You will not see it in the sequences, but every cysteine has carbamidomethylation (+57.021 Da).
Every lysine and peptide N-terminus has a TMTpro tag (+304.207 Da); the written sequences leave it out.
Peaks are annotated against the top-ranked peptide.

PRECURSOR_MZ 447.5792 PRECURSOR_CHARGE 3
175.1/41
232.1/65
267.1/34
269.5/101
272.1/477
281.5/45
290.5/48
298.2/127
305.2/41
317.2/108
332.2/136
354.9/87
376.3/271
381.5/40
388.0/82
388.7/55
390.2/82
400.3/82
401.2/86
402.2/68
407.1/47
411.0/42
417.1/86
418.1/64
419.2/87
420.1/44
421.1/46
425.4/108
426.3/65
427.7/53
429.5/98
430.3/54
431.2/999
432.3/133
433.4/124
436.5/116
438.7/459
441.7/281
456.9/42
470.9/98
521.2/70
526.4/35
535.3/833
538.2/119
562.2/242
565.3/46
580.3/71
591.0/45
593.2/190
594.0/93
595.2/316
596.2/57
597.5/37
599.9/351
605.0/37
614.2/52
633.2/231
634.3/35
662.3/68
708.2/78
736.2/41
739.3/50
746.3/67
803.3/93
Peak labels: 175.1 -> y1, 272.1 -> y2, 401.2 -> y3, 538.2 -> y4, 269.5 -> y4(2+), 595.2 -> y5, 298.2 -> y5(2+), 708.2 -> y6, 354.9 -> y6(2+), 390.2 -> y7(2+), 562.2 -> b2, 633.2 -> b3, 746.3 -> b4, 803.3 -> b5, 470.9 -> b6(2+), 535.3 -> b7(2+), 441.7 -> p-18(3+), 596.2 -> y5 isotope, 634.3 -> b3 isotope
Best hit: QEALGHEPR - 99%
PTMs: only the fixed ones; Elemental formula: C51[13C]7H94N16[15N]2O18; Error: -0.8 ppm; Share of listed intensity explained: 41%; Bond coverage: 7 of 8; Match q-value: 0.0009; Order taken from the database: Q1-E2

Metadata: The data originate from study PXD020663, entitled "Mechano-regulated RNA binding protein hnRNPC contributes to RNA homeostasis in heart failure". Material from Homo sapiens was analysed. The study asks how extracellular matrix remodelling in heart failure changes the RNA-binding protein hnRNPC, its localisation to the sarcomeric Z-disk, and alternative splicing. The proteomics part uses hnRNPC immunoprecipitation and TMT-labelled quantitative proteomics. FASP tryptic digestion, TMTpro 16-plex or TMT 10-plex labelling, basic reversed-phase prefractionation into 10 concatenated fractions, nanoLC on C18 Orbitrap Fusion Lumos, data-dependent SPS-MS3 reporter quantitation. The proteins were cleaved with trypsin. Fragmentation: CID; instrument: Orbitrap Fusion Lumos. The fragment scans are low resolution (about ±0.5 m/z).